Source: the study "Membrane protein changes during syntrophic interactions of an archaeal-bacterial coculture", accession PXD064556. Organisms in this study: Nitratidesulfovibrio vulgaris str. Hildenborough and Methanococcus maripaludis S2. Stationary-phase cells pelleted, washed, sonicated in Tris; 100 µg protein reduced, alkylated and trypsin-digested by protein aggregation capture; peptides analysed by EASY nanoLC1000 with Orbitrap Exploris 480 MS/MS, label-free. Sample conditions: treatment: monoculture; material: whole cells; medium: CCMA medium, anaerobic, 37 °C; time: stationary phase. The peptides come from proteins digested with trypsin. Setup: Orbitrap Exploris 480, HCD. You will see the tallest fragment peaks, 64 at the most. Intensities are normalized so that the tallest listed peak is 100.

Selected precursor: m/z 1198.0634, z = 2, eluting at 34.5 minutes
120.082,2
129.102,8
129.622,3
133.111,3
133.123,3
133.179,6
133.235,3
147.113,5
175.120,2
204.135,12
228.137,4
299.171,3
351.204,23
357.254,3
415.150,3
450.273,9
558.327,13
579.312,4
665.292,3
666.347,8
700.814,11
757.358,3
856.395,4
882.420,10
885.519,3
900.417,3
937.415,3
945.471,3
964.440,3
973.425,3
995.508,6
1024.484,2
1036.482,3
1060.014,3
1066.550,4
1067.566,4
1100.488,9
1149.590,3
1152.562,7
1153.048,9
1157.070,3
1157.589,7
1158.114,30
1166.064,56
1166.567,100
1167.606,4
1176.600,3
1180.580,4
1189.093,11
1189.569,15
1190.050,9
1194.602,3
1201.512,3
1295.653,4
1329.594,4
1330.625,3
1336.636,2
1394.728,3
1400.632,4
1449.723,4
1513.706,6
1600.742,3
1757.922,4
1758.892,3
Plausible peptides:
1) M[+15.9949]EEERFYVTQALSESEVFGK: 99%
Mods: oxidation on M1
Calculated mass: 2394.1049 Da
Backbone bonds with an ion: 14 of 19
Protein match: Uncharacterized protein (MMP0884, Q6LYV3)
Location: 1-20
Neutral mass: 2394.112 Da
Peak assignments:
y1 147.113
y2 204.135
y3 351.204
y4 450.273
y5 579.312
y6 666.347
y8 882.420
y9 995.508
y10 1066.550
y11 1194.602
y12 1295.653
y13 1394.728
y18++ 1060.014
b8 1100.488
b9 1201.512
b10 1329.594
b10++ 665.292
b11 1400.632
b11++ 700.814
b12 1513.706
b12++ 757.358
b13 1600.742
b16++ 973.425
y1-H2O 129.102
y11-H2O 1176.600
b7-CH4SO 937.415
b8-CH4SO 1036.482
b14-H2O++ 856.395
b16-H2O++ 964.440
precursor-CH4SO++ 1166.064
precursor-NH3++ 1189.569
immonium F 120.082
precursor-CH4SO++ iso1 1166.567